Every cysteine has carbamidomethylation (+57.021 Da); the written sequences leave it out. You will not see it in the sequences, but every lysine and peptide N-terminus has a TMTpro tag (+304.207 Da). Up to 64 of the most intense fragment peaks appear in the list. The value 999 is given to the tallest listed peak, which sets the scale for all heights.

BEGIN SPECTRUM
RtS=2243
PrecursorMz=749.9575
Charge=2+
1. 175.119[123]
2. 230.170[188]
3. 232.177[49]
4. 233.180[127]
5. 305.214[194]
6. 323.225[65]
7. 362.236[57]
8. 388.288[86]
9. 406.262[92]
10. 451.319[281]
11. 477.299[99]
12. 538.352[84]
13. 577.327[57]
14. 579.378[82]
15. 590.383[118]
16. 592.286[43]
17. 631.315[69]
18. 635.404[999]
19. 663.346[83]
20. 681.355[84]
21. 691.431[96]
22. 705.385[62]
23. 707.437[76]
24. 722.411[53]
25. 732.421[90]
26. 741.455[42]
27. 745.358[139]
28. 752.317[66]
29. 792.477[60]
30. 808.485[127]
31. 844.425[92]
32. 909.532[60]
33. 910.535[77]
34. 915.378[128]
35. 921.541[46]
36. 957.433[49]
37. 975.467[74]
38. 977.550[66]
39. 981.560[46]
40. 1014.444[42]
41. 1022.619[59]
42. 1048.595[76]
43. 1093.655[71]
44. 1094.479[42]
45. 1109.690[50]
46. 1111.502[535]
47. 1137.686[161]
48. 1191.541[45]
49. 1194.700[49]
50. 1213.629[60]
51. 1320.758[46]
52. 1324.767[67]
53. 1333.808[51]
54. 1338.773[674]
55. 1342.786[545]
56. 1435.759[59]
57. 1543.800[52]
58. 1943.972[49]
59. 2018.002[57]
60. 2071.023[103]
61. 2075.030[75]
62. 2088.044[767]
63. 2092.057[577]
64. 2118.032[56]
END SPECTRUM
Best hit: TALTTQQK
Confidence in the match: very strong, 99%
Modified residues: only the fixed ones; Monoisotopic mass: 1497.9012 Da; Mass error: -0.5 ppm; Explained intensity: 17%; Bond coverage: 7 of 7; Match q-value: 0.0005; Organism: Rattus norvegicus; Measured neutral mass: 1497.900 Da; Cleavage: one end was not made by the enzyme; Stretches of unproven order: none
Fragment ions:
305.214: cleaved tag
406.262: b1
451.319: y1
477.299: b2
579.378: y2
590.383: b3
691.431: b4
707.437: y3
792.477: b5
808.485: y4
909.532: y5
1022.619: y6
1048.595: b7
1093.655: y7

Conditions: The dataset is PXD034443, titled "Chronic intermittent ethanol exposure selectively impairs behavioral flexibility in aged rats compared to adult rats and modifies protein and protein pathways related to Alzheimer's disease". Taxon: Rattus norvegicus. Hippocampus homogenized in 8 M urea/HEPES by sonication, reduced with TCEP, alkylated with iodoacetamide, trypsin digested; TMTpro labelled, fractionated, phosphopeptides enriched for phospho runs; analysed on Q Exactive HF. Recorded for this sample: material: hippocampus; time: aged (70 weeks old at start); tmt mix: ethanol gavage and water gavage rats; fraction: 10. Proteolysis: trypsin. The experiment used Q Exactive HF as its mass spectrometer.